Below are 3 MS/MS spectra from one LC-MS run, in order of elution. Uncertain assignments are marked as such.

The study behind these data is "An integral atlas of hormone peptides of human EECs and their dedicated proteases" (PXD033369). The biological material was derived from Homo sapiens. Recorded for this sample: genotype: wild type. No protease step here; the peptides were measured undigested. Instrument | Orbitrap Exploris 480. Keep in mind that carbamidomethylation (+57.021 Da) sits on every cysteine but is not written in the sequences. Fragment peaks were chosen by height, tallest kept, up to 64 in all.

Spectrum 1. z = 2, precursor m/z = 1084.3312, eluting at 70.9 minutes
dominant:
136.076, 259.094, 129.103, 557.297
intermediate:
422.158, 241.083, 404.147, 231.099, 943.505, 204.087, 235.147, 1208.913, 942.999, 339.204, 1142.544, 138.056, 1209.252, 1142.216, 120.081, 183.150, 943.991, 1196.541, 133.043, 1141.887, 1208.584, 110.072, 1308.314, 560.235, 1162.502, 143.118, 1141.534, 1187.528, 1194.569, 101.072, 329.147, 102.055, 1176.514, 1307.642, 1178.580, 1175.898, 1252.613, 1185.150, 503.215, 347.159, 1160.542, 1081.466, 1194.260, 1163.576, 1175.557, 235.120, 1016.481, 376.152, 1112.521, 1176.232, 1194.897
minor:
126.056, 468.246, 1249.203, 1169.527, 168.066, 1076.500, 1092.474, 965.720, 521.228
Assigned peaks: no ion series assigned
What it could be: not identified

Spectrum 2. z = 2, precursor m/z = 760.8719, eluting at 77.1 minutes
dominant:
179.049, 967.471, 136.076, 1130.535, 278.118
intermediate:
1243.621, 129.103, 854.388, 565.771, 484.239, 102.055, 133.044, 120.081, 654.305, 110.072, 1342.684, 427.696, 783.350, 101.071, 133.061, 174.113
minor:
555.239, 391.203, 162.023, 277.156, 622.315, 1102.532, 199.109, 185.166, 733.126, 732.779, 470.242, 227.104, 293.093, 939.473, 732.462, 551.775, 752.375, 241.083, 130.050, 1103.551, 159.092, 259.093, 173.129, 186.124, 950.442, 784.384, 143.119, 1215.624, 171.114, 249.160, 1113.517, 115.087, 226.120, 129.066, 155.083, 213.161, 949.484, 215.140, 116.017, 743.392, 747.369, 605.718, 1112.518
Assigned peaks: {"y1+": 179.049, "y2+": 278.118, "y3+": 391.203, "b5+": 555.239, "b6+": 654.305, "b7+": 783.350, "b8+": 854.388, "b8++": 427.696, "b9+": 967.471, "b9++": 484.239, "b10+": 1130.535, "b10++": 565.771, "b11+": 1243.621, "b11++": 622.315, "b12+": 1342.684, "b10-H2O+": 1112.518, "a1+": 133.044, "a9+": 939.473, "a11+": 1215.624, "internal LV-CO": 185.166, "internal LV": 213.161, "internal LY-CO": 249.160, "internal LY": 277.156, "imm(E)": 102.055, "imm(H)": 110.072, "imm(Y)": 136.076, "b10-H2O+ M+1": 1113.517}
What it could be: {"CGSHLVEALYLVC": "very high"}
Mods: only the fixed ones; Chemical formula: C66H105N17O20S2; Calculated monoisotopic mass: 1519.7163 Da

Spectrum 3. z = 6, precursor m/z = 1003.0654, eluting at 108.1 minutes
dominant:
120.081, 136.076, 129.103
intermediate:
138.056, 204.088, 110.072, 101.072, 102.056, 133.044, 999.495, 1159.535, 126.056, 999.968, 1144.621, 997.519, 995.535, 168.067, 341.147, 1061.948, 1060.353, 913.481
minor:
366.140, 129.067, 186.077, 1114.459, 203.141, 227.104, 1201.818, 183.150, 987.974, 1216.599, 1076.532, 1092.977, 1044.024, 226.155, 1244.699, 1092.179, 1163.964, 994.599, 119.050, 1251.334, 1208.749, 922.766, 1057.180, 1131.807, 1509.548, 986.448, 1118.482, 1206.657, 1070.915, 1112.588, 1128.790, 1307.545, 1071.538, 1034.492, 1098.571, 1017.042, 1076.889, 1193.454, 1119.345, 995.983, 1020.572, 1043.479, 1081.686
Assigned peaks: no ion series assigned
What it could be: none found